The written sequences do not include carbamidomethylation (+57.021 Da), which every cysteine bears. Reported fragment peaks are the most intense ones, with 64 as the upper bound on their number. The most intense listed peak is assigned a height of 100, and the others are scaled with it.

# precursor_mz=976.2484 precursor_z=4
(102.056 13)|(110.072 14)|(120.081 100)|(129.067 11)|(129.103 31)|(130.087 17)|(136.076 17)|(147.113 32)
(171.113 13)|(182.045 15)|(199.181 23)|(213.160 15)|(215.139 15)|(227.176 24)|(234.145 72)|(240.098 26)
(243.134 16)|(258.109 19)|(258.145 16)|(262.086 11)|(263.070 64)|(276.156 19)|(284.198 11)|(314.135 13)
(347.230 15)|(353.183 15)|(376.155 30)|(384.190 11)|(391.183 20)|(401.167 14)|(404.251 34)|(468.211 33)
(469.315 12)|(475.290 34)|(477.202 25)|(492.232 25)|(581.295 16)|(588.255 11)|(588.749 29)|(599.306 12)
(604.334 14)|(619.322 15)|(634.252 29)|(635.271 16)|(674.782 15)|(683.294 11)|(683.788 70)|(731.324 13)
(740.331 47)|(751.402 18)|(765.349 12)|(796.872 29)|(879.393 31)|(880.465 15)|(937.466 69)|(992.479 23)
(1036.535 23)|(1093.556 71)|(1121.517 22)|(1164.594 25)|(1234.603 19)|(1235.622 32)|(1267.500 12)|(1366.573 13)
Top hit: EQLDIIK[+114.0429]IIDPSAQISPTDSEFIIELNCLTDEK
P(correct): 0.90
Could also be: none in contention
Modifications: a diglycine remnant of ubiquitin on K7; Elemental formula: C170H277N41O61S; Explained intensity: 35%; From protein: Protein FAM199X (FAM199X, Q6PEV8); Protein's organism: Homo sapiens; Observed mass: 3900.964 Da; Order not shown by the fragments: E1-Q2, L3-I5, I6-I23, C28-L29
Explained peaks:
(102.056 13) "a1+"|(110.072 14) "?"|(120.081 100) "Imm-F"|(129.067 11) "?"|(129.103 31) "y1-H2O+"|(130.087 17) "y1-NH3+"|(136.076 17) "?"|(147.113 32) "y1+"
(171.113 13) "?"|(182.045 15) "?"|(199.181 23) "?"|(213.160 15) "?"|(215.139 15) "?"|(227.176 24) "?"|(234.145 72) "?"|(240.098 26) "b2-H2O+"
(243.134 16) "?"|(258.109 19) "b2+"|(258.145 16) "y2-H2O+"|(262.086 11) "?"|(263.070 64) "?"|(276.156 19) "y2+"|(284.198 11) "?"|(314.135 13) "internal-PTD"
(347.230 15) "?"|(353.183 15) "b3-H2O+"|(376.155 30) "?"|(384.190 11) "internal-PSAQ"|(391.183 20) "y3+"|(401.167 14) "internal-SPTD"|(404.251 34) "?"|(468.211 33) "b4-H2O+"
(469.315 12) "internal-IIK[+114.0429]"|(475.290 34) "?"|(477.202 25) "?"|(492.232 25) "y4+"|(581.295 16) "b5-H2O+"|(588.255 11) "?"|(588.749 29) "?"|(599.306 12) "b5+"
(604.334 14) "?"|(619.322 15) "?"|(634.252 29) "?"|(635.271 16) "?"|(674.782 15) "?"|(683.294 11) "?"|(683.788 70) "?"|(731.324 13) "?"
(740.331 47) "?"|(751.402 18) "?"|(765.349 12) "y6+"|(796.872 29) "?"|(879.393 31) "y7+"|(880.465 15) "?"|(937.466 69) "?"|(992.479 23) "y8+"
(1036.535 23) "?"|(1093.556 71) "?"|(1121.517 22) "y9+"|(1164.594 25) "?"|(1234.603 19) "y10+"|(1235.622 32) "?"|(1267.500 12) "?"|(1366.573 13) "?"

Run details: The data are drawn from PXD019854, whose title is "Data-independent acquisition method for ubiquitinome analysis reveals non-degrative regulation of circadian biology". Source organism: Homo sapiens. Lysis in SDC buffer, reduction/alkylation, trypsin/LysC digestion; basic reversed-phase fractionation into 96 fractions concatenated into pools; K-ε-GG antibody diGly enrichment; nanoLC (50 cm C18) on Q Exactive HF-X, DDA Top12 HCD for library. The digest was prepared with trypsin. The fragmentation method was HCD.